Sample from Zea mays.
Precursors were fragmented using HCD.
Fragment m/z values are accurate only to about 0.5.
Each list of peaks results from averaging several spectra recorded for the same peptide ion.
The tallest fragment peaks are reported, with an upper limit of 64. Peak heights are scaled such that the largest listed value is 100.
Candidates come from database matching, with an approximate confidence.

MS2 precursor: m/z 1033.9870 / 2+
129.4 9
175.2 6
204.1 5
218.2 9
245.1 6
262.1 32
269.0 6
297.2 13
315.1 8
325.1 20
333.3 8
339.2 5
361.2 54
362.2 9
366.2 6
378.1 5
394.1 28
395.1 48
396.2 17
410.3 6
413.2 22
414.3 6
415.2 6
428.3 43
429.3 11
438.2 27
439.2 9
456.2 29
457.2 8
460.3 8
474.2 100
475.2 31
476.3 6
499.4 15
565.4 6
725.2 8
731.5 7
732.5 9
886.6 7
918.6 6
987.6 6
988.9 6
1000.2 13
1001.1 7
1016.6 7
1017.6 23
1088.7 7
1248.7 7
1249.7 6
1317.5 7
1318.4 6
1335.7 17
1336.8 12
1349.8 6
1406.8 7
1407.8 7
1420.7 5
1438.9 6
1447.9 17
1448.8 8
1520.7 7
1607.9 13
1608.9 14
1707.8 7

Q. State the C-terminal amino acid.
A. Lysine [K].

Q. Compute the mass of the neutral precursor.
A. 2065.959 Da [(m/z − 1.00728) × 2].

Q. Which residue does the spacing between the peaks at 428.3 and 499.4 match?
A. The spacing of 71.1 matches alanine (A), whose residue mass is 71.0.

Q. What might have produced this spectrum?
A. M(ox)NVVSNASC(cam)TTNC(cam)LAPLAK
Estimated confidence: 0.99

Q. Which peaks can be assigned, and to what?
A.
ion	m/z
y2+	218.2
y4+	428.3
y5+	499.4
y8+	886.6
y9+	987.6
y10+	1088.7
y11+	1248.7
y12+	1335.7
y13+	1406.8
y14+	1520.7
y15+	1607.9
b2+	262.1
b3+	361.2
b4+	460.3
b7+	732.5
y4-H2O+	410.3
b2-NH3+	245.1
a3+	333.3
b3+ 13C	362.2
y4+ 13C	429.3
y11+ 13C	1249.7
y12+ 13C	1336.8
y13+ 13C	1407.8
y15+ 13C	1608.9

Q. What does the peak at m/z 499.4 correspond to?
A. What appears at m/z 499.4 is y5+, namely the last 5 residues (APLAK), charge 1+.